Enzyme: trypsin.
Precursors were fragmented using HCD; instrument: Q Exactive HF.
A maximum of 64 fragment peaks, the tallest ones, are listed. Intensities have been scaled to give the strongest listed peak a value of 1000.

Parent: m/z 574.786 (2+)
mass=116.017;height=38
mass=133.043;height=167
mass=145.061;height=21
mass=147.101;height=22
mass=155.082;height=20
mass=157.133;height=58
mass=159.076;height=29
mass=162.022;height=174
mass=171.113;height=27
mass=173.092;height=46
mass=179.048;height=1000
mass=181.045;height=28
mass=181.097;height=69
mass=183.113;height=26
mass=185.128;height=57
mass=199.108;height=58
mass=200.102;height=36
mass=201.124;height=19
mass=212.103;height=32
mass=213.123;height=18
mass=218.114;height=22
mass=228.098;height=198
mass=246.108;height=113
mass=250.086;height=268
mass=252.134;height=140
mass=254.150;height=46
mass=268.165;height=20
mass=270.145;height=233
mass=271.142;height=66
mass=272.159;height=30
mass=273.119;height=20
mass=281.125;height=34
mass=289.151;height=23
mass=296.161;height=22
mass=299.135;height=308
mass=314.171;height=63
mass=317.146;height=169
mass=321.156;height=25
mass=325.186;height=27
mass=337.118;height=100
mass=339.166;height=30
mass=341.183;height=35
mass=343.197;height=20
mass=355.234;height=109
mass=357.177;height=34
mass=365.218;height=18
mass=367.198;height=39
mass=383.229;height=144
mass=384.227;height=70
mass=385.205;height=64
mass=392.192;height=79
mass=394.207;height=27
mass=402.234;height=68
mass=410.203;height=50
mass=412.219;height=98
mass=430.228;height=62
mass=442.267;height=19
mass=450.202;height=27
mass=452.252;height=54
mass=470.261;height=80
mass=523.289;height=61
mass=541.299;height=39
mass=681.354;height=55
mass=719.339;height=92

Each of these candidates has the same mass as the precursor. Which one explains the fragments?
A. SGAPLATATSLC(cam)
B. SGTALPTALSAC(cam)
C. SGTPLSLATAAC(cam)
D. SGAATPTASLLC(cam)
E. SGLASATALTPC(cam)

Selected: B, SGTALPTALSAC(cam). Per candidate, the matched b and y ions number 2 for A, 9 for B, 4 for C, 2 for D and 2 for E.

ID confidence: 0.99
Labelled peaks: y1 (179.048) | y2 (250.086) | y3 (337.118) | y4 (450.202) | y7 (719.339) | b2 (145.061) | b3 (246.108) | b4 (317.146) | b5 (430.228) | b3-H2O (228.098) | b4-H2O (299.135) | b5-H2O (412.219) | b8-H2O (681.354) | a3 (218.114) | a4 (289.151) | a5 (402.234) | internal TA-H2O (155.082) | internal AL-CO (157.133) | internal GT (159.076) | internal PT-CO (171.113) | internal TA (173.092) | internal PT-H2O (181.097) | internal LS-H2O (183.113) | internal AL (185.128) | internal PT (199.108) | internal LS (201.124) | internal PTA-H2O (252.134) | internal ALS-H2O (254.150) | internal PTA (270.145) | internal ALS (272.159) | internal GTAL (343.197) | internal TALP (383.229) | internal PTALS (470.261) | internal PTALSA (541.299) | imm(C(cam)) (133.043)